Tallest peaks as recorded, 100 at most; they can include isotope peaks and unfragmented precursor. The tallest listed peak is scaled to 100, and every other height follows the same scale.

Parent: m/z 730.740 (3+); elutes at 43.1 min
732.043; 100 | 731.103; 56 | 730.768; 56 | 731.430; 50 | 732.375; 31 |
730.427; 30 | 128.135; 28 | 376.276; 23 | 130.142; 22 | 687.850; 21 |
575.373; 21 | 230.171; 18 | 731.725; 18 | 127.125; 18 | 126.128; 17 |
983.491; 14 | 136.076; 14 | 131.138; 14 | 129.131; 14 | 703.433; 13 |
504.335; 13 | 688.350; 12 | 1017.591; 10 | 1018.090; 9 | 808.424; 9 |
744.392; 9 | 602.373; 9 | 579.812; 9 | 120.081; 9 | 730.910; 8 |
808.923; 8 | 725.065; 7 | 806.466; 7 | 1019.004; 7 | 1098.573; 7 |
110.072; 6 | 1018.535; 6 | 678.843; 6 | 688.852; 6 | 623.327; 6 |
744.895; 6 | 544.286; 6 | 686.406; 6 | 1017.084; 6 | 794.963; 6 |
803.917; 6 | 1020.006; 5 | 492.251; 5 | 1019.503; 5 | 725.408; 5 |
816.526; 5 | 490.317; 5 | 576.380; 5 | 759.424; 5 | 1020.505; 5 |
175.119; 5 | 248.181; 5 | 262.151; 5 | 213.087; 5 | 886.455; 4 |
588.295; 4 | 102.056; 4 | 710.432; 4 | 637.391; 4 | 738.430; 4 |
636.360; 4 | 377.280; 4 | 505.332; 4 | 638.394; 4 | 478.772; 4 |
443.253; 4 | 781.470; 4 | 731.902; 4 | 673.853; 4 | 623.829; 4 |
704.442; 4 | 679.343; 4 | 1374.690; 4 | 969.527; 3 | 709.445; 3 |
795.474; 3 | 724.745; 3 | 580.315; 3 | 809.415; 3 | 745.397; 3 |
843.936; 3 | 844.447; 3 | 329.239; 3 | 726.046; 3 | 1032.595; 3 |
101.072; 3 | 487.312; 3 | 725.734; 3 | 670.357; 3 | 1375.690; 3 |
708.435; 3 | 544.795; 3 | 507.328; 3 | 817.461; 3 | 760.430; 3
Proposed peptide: [TMT6plex]-RQELEAMASELQAQK[TMT6plex] - 0.99
Formula: C87[13C]8H162N24[15N]2O30S
Calculated monoisotopic mass: 2189.1880 Da
Backbone bonds with an ion: 10 of 14
Protein's organism: Rattus norvegicus
Neutral mass: 2189.198 Da
Order not shown by the fragments: R1-E5
Annotated peaks: Q immonium at 101.072; E immonium at 102.056; reporter at 126.128; reporter at 127.125; reporter at 128.135; reporter at 129.131; reporter at 130.142; reporter at 131.138; intact tag at 230.171; y1 at 376.276; y1+i at 377.280; b5(2+) at 443.253; b6(2+) at 478.772; y2-17 at 487.312; y2 at 504.335; b7(2+) at 544.286; y3 at 575.373; y3+i at 576.380; b8(2+) at 579.812; b8(2+)+i at 580.315; b9(2+) at 623.327; b9(2+)+i at 623.829; b10-18(2+) at 678.843; b10-18(2+)+i at 679.343; y4-17 at 686.406; b10(2+) at 687.850; b10(2+)+i at 688.350; b10(2+)+2i at 688.852; y4 at 703.433; y4+i at 704.442; parent-18(3+) at 724.745; parent-17(3+) at 725.065; b11(2+) at 744.392; b11(2+)+i at 744.895; b11(2+)+2i at 745.397; b12(2+) at 808.424; b12(2+)+i at 808.923; y5 at 816.526; b13(2+) at 843.936; y7 at 1032.595; b10 at 1374.690; b10+i at 1375.690

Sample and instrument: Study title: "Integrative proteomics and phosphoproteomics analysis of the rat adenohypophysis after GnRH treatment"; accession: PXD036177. The sample derives from Rattus norvegicus. Sample conditions: material: adenohypophysis; multiplexed conditions: negative control and GnRH (gonadorelin) treated. Proteolysis: trypsin. Spectra were acquired by HCD fragmentation; the instrument was Q Exactive HF.